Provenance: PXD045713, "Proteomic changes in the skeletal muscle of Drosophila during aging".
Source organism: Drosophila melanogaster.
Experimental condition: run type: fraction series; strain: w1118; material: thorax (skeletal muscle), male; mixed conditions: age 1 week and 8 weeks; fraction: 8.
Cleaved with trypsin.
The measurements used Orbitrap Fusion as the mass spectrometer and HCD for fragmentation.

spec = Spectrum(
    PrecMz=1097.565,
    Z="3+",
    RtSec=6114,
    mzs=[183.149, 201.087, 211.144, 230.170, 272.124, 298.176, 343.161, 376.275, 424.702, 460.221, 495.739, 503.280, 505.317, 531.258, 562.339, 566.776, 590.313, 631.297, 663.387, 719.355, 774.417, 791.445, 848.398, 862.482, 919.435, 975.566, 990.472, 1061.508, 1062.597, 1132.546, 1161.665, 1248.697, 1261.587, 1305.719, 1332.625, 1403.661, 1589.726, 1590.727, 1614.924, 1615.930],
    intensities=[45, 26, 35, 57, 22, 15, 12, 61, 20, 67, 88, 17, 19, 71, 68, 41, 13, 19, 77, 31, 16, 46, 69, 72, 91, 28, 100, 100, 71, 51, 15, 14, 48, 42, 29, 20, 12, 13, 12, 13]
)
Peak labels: 376.275 (y1+ +K[TMT6plex]) | 505.317 (y2+ +E) | 562.339 (y3+ +G) | 663.387 (y4+ +T) | 791.445 (y5+ +Q) | 862.482 (y6+ +A) | 975.566 (y7+ +L) | 1062.597 (y8+ +S) | 1161.665 (y9+ +V) | 1248.697 (y10+ +S) | 1305.719 (y11+ +G) | 1614.924 (y14+ +PIV) | 503.280 (b2+ +[TMT6plex]-SW) | 590.313 (b3+ +S) | 719.355 (b4+ +E) | 848.398 (b5+ +E) | 919.435 (b6+ +A) | 990.472 (b7+ +A) | 1061.508 (b8+ +A) | 1132.546 (b9+ +A) | 1261.587 (b10+ +E) | 1332.625 (b11+ +A) | 1403.661 (b12+ +A) | 1589.726 (b14+ +GE) | 774.417 (y5-NH3+) | 183.149 (int. PI-CO) | 201.087 (int. EA) | 211.144 (int. PI) | 272.124 (int. EAA) | 298.176 (int. SPI) | 343.161 (int. EAAA) | 230.170 (whole tag) | 1590.727 (b14+ M+1) | 1615.930 (y14+ M+1)
Ranking:
* [TMT6plex]-SWSEEAAAAEAAGESPIVGSVSLAQTGEK[TMT6plex], 0.99
Modifications: a TMT 6/10/11-plex tag on the N-terminus and a TMT 6/10/11-plex tag on K29; Elemental formula: C136[13C]8H230N34[15N]2O51; Calculated mass: 3289.6720 Da; Intensity explained: 82%; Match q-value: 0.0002; Protein: La-related protein 1 (larp, Q9VAW5); Residues: 69-97; Precursor neutral mass: 3289.673 Da; Order not fixed by the main ion series: S1-W2, G13-E14, P16-V18